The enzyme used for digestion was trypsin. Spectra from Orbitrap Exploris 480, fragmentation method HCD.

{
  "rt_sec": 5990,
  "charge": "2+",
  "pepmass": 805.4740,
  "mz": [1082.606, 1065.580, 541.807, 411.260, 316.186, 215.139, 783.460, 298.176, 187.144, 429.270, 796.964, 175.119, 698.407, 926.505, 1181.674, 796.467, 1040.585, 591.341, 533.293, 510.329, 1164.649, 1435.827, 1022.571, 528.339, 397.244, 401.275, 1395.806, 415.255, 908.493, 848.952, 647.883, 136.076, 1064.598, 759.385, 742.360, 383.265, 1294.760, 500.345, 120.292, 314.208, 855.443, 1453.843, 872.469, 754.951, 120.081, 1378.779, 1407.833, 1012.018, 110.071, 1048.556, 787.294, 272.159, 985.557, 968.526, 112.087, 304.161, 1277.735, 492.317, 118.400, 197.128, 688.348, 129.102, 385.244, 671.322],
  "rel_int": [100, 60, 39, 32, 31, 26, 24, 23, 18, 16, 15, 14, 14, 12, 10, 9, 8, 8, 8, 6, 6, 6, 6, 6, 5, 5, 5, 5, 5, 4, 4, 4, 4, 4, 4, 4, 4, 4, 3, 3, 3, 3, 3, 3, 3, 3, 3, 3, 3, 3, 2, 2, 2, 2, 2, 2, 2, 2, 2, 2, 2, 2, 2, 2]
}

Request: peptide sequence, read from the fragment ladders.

The neutral mass is 1608.933 Da for the 2+ precursor at m/z 805.4740.

Starting from water plus a proton (19.018), the y series reads from the C-terminus:
y1 175.119: +156.101 = R
y2 304.161: +129.042 = E
y 688.348: +384.187 = an unresolved gap
y 759.385: +71.037 = A
y 872.469: +113.084 = L/I
y 985.557: +113.088 = L/I
y 1082.606: +97.049 = P
y 1181.674: +99.068 = V
y 1294.760: +113.086 = L/I
y 1395.806: +101.046 = T
From the final y ion to the full peptide (MH+): 214.13 = a gap, perhaps L/I + T

b-ion series, N-terminus onward, starting at 1.007 (a proton):
b2 215.139: +214.132 = a gap, perhaps L/I + T
b3 316.186: +101.047 = T
b4 429.270: +113.084 = L/I
b5 528.339: +99.069 = V
b 1435.827: +907.488 = an unresolved gap
Subtract the last b ion from the whole peptide (MH+, less water): 156.10 = R

So far the sequence reads (214.132 Da)TLVPLLA(384.187 Da)ER, with masses in place of the unread parts. Each L may be isoleucine.

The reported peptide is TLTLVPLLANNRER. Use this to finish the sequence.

- TL: calculated 214.132, observed 214.132
- NNR: calculated 384.187, observed 384.187
The peptide's calculated mass is 1608.931 Da.

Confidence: 99%
Fragment annotation:
| m/z | ion |
|---|---|
| 1082.61 | y9+ |
| 1065.58 | y9-NH3+ |
| 541.81 | y9++ |
| 411.26 | b4-H2O+ |
| 316.19 | b3+ |
| 215.14 | b2+ |
| 298.18 | b3-H2O+ |
| 187.14 | a2+ |
| 429.27 | b4+ |
| 796.96 | p-NH3++ |
| 175.12 | y1+ |
| 698.41 | y12++ |
| 1181.67 | y10+ |
| 796.47 | p-H2O++ |
| 591.34 | y10++ |
| 533.29 | y9-NH3++ |
| 510.33 | b5-H2O+ |
| 1164.65 | y10-NH3+ |
| 1435.83 | b13+ |
| 528.34 | b5+ |
| 401.28 | a4+ |
| 1395.81 | y12+ |
| 647.88 | y11++ |
| 1064.60 | y9-H2O+ |
| 759.39 | y6+ |
| 742.36 | y6-NH3+ |
| 1294.76 | y11+ |
| 500.35 | a5+ |
| 314.21 | internal TLV |
| 855.44 | y7-NH3+ |
| 872.47 | y7+ |
| 754.95 | y13++ |
| 1378.78 | y12-NH3+ |
| 1407.83 | a13+ |
| 985.56 | y8+ |
| 968.53 | y8-NH3+ |
| 112.09 | R-NH3 immonium |
| 304.16 | y2+ |
| 1277.74 | y11-NH3+ |
| 197.13 | b2-H2O+ |
| 688.35 | y5+ |
| 671.32 | y5-NH3+ |